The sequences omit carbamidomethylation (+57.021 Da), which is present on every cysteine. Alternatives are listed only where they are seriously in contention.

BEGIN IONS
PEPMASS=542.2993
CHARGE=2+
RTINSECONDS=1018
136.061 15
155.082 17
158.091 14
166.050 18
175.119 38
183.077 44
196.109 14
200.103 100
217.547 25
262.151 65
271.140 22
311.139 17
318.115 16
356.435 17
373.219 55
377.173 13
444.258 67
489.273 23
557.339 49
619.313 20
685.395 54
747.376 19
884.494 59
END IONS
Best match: AQAQQIAPTR
Probability correct: 99%
Molecular formula: C45H78N16O15; Precursor mass error: +0.7 ppm; Matched intensity: 64%; Bonds covered: 7 of 9; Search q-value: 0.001; Observed mass: 1082.584 Da; Specificity: one end was not made by the enzyme; Residues whose order the peaks leave open: A1-Q2, P8-T9
Fragment annotation:
158.091 y1-17
175.119 y1
183.077 b2-17
200.103 b2
271.140 b3
373.219 y3
444.258 y4
557.339 y5
685.395 y6
884.494 y8

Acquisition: Protease: trypsin. MS/MS acquired on Q Exactive HF.